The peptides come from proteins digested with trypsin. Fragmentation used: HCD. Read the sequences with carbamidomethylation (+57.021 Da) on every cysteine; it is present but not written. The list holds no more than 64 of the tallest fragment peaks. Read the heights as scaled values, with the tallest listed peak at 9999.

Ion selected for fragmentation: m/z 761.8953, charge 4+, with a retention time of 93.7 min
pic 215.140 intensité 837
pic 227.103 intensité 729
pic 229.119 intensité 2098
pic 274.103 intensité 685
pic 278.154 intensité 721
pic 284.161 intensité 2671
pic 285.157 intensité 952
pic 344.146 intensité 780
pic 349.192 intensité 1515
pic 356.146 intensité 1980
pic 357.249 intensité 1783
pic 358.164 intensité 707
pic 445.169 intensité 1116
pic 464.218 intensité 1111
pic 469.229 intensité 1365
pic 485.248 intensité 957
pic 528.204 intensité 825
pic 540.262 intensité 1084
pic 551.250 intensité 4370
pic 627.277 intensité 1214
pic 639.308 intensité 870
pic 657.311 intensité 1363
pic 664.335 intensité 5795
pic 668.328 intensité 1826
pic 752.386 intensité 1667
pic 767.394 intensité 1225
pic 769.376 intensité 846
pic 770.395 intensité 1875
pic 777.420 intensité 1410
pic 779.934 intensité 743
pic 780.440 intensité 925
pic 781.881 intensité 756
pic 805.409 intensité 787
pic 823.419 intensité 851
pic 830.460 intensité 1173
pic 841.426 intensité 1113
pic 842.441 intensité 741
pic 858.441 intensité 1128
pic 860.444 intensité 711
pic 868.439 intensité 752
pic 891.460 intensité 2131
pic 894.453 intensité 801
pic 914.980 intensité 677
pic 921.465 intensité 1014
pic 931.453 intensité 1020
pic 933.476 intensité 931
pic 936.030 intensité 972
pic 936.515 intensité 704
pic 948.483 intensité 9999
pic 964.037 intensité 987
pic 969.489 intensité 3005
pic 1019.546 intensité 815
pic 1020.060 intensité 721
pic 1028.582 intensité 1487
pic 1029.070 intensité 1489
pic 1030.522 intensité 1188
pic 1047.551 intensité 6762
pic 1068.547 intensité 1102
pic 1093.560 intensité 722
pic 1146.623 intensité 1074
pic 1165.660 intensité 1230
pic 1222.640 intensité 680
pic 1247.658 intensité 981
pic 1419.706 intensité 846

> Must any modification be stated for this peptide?
Negative.

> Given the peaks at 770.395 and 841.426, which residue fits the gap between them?
The gap equals 71.031 and corresponds to alanine (A), which has a residue mass of 71.037.

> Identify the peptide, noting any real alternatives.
{"VTTPEEIAQVATISANGDTVVGNLISDAMK": 0.99}

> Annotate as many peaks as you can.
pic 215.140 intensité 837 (int TI)
pic 227.103 intensité 729 (int PE)
pic 229.119 intensité 2098 (unassigned)
pic 274.103 intensité 685 (int GDT)
pic 278.154 intensité 721 (y2)
pic 284.161 intensité 2671 (b3-H2O)
pic 285.157 intensité 952 (int GNL)
pic 344.146 intensité 780 (unassigned)
pic 349.192 intensité 1515 (y3)
pic 356.146 intensité 1980 (int PEE)
pic 357.249 intensité 1783 (unassigned)
pic 358.164 intensité 707 (unassigned)
pic 445.169 intensité 1116 (unassigned)
pic 464.218 intensité 1111 (y4)
pic 469.229 intensité 1365 (int PEEI)
pic 485.248 intensité 957 (unassigned)
pic 528.204 intensité 825 (unassigned)
pic 540.262 intensité 1084 (unassigned)
pic 551.250 intensité 4370 (y5)
pic 627.277 intensité 1214 (unassigned)
pic 639.308 intensité 870 (unassigned)
pic 657.311 intensité 1363 (b6)
pic 664.335 intensité 5795 (y6)
pic 668.328 intensité 1826 (int PEEIAQ)
pic 752.386 intensité 1667 (b7-H2O)
pic 767.394 intensité 1225 (unassigned)
pic 769.376 intensité 846 (unassigned)
pic 770.395 intensité 1875 (b7)
pic 777.420 intensité 1410 (y7)
pic 779.934 intensité 743 (unassigned)
pic 780.440 intensité 925 (unassigned)
pic 781.881 intensité 756 (unassigned)
pic 805.409 intensité 787 (unassigned)
pic 823.419 intensité 851 (b8-H2O)
pic 830.460 intensité 1173 (unassigned)
pic 841.426 intensité 1113 (b8)
pic 842.441 intensité 741 (unassigned)
pic 858.441 intensité 1128 (unassigned)
pic 860.444 intensité 711 (unassigned)
pic 868.439 intensité 752 (unassigned)
pic 891.460 intensité 2131 (y8)
pic 894.453 intensité 801 (y18-NH3++)
pic 914.980 intensité 677 (unassigned)
pic 921.465 intensité 1014 (unassigned)
pic 931.453 intensité 1020 (y9-NH3)
pic 933.476 intensité 931 (unassigned)
pic 936.030 intensité 972 (unassigned)
pic 936.515 intensité 704 (unassigned)
pic 948.483 intensité 9999 (y9)
pic 964.037 intensité 987 (unassigned)
pic 969.489 intensité 3005 (b9)
pic 1019.546 intensité 815 (unassigned)
pic 1020.060 intensité 721 (unassigned)
pic 1028.582 intensité 1487 (unassigned)
pic 1029.070 intensité 1489 (unassigned)
pic 1030.522 intensité 1188 (y10-NH3)
pic 1047.551 intensité 6762 (y10)
pic 1068.547 intensité 1102 (unassigned)
pic 1093.560 intensité 722 (y22-H2O++)
pic 1146.623 intensité 1074 (y11)
pic 1165.660 intensité 1230 (unassigned)
pic 1222.640 intensité 680 (b12-H2O)
pic 1247.658 intensité 981 (y12)
pic 1419.706 intensité 846 (y14)

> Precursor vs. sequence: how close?
Referenced to the computed m/z of 761.8919, the error is +4.5 ppm.

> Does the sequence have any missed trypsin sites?
No site was missed.

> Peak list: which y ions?
y2, y3, y4, y5, y6, y7, y8, y9, y10, y11, y12 and y14.

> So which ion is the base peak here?
That's y9 at m/z 948.483, in other words the last 9 residues (GNLISDAMK), charge 1+.